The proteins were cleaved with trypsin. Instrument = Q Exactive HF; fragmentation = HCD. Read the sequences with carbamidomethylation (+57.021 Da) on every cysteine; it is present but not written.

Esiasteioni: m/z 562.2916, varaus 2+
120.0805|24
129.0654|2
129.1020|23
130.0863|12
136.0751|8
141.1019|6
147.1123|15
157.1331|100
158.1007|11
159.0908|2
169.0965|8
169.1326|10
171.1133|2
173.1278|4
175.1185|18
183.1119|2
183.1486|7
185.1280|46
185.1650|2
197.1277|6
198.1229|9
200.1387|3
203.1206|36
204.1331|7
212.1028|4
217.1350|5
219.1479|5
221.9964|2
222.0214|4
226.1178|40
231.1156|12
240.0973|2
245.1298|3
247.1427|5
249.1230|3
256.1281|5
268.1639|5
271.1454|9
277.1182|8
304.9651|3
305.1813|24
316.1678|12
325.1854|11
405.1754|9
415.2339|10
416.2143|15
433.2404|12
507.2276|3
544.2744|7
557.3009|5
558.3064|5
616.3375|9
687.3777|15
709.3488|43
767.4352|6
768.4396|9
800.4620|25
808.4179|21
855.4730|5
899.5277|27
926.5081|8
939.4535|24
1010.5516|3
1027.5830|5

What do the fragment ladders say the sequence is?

The precursor's neutral mass is 1122.569 Da, given m/z 562.2916 and charge 2+.

The y series is read from the C-terminus and starts from water plus a proton (19.018):
y1 147.1123: +128.0945 = K
y2 204.1331: +57.0208 = G
y3 305.1813: +101.0482 = T
y4 433.2404: +128.0591 = Q
y6 709.3488: +276.1084 = possibly E + F
y7 808.4179: +99.0691 = V
y8 939.4535: +131.0356 = M
From the last y ion up to MH+: 184.12 = possibly A + L/I

Stepping through the b ions from the N-terminus, beginning from a proton (1.007):
b2 185.1280: +184.1207 = possibly A + L/I
b3 316.1678: +131.0398 = M
b4 415.2339: +99.0661 = V

That gives [gap 184.1207]MV[gap 276.1084]QTGK; these steps do not settle the rest.

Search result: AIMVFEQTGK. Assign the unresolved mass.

184.1207 = AI (calculated 184.121)
276.1084 = FE (calculated 276.111)
Its calculated mass is 1122.574 Da, and the precursor gives 1122.569.

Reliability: firm, 99%
Explained peaks: a2 157.13, b2 185.13, y6 709.35, int MV-28 203.12, y8 939.45, immonium F 120.08, y3 305.18, y1-18 129.10, y7 808.42, y1 147.11, y4-17 416.21, b3 316.17, int MV 231.12, y1-17 130.09, y4 433.24, b4 415.23, int FEQ 405.18, int FE 277.12, y2 204.13, y5-18 544.27, int VF 247.14, int IM-28 217.14, int VF-28 219.15, int FE-28 249.12, int MVFE 507.23, int IM 245.13